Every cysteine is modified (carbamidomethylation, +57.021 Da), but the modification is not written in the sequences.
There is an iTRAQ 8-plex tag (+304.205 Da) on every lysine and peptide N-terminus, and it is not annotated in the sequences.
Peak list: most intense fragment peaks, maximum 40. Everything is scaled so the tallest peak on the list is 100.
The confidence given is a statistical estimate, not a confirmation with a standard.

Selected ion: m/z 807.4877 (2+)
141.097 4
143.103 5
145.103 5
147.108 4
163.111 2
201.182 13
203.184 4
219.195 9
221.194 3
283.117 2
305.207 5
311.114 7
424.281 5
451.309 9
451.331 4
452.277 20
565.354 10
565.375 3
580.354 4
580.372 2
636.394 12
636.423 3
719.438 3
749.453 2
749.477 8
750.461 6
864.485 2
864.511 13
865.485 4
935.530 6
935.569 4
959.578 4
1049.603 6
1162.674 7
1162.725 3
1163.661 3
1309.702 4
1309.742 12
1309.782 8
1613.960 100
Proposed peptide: FLAIDAVEK
Match probability: 0.99
Lower-ranked matches: nothing close
Modifications: only the fixed ones
Theoretical neutral mass: 1612.9650 Da
Explained intensity: 64%
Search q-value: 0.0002
What each peak is: 451.309: y1, 580.354: y2, 750.461: y4, 865.485: y5, 1049.603: y7, 1162.674: y8, 452.277: b1, 565.354: b2, 636.394: b3, 749.477: b4, 864.511: b5, 935.530: b6, 1163.661: b8, 424.281: a1, 1613.960: precursor

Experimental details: The sample derives from Arachis hypogaea. The digestion used trypsin. MS instrument: TripleTOF 5600.